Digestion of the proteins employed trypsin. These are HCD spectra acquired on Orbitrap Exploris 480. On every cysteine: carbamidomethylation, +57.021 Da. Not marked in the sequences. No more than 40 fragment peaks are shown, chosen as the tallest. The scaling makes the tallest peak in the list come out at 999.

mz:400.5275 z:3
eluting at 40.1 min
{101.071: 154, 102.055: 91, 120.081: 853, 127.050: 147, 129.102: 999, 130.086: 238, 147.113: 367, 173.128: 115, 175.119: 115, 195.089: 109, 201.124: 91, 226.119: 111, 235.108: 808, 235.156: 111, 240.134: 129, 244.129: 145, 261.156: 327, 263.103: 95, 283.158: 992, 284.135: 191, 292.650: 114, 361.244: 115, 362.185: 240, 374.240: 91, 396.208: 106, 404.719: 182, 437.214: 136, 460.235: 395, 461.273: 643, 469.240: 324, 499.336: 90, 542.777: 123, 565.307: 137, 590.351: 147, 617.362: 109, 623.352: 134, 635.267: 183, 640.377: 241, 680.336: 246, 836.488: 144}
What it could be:
* DFEKDFRDK (99%)
PTMs: none
Calculated mass: 1198.5619 Da
Precursor error: -1.0 ppm
Backbone bonds with an ion: 6 of 8
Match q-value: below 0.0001
Assigned peaks: [(129.10, "y(1)-H2O"), (283.16, "y(4)(2+)"), (120.08, "F immonium"), (235.11, "a(2)"), (460.24, "y(7)-H2O(2+)"), (147.11, "y(1)"), (469.24, "y(7)(2+)"), (680.34, "y(5)"), (362.19, "y(8)(3+)"), (130.09, "y(1)-NH3"), (635.27, "b(5)"), (404.72, "y(6)(2+)"), (244.13, "y(2)-H2O"), (565.31, "y(4)"), (542.78, "y(8)(2+)"), (396.21, "y(6)-NH3(2+)"), (263.10, "b(2)"), (102.06, "E immonium")]
Probable co-eluting peptide: KLVQGGGVSLNK (3+), giving y(2) 261.16, y(3) 374.24, y(4) 461.27, y(6) 617.36, b(7) 640.38